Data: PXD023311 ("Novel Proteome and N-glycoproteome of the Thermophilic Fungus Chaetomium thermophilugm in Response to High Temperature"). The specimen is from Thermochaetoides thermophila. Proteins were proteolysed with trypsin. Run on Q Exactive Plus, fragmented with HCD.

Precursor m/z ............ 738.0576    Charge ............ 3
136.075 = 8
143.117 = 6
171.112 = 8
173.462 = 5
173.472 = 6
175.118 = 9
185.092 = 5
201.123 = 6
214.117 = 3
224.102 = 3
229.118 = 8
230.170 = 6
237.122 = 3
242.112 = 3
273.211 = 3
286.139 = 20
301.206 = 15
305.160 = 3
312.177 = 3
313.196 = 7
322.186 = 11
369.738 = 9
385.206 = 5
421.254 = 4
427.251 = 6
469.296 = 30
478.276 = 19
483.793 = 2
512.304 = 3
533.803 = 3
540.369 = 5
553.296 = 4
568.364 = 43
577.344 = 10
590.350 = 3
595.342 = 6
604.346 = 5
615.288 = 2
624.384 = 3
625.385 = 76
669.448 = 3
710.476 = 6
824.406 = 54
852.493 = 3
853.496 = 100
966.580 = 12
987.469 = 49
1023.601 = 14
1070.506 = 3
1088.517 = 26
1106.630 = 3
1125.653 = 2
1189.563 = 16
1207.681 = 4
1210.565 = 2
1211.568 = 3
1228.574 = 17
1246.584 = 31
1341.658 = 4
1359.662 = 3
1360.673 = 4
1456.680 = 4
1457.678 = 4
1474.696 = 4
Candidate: [TMT6plex]-APAVGIDLGTTYSC[Carbamidomethyl]VGVFR
How sure: 99%
Mass error: -2.3 ppm; Protein: Heat shock protein 70-like protein (CTHT_0007430, G0RYP6); Organism: Chaetomium thermophilum; Neutral mass: 2211.151 Da; Residues whose order the peaks leave open: P2-A3, S13-C14
Peak labels:
- 175.118: y1 +R
- 322.186: y2 +F
- 421.254: y3 +V
- 478.276: y4 +G
- 577.344: y5 +V
- 824.406: y7 +SC[Carbamidomethyl]
- 987.469: y8 +Y
- 1088.517: y9 +T
- 1189.563: y10 +T
- 1246.584: y11 +G
- 1359.662: y12 +L
- 1474.696: y13 +D
- 301.206: b1 +[TMT6plex]-A
- 469.296: b3 +PA
- 568.364: b4 +V
- 625.385: b5 +G
- 853.496: b7 +ID
- 966.580: b8 +L
- 1023.601: b9 +G
- 305.160: y2-NH3
- 1070.506: y9-H2O
- 1228.574: y11-H2O
- 615.288: y11-NH3++
- 1341.658: y12-H2O
- 1456.680: y13-H2O
- 1457.678: y13-NH3
- 1106.630: b10-H2O
- 1207.681: b11-H2O
- 273.211: a1
- 540.369: a4
- 143.117: internal-AV-CO
- 171.112: internal-AV
- 201.123: internal-ID-CO
- 229.118: internal-ID
- 286.139: internal-GID
- 385.206: internal-VGID
- 553.296: internal-PAVGID
- 136.075: imm(Y)
- 230.170: intact tag
- 1360.673: y12 isotope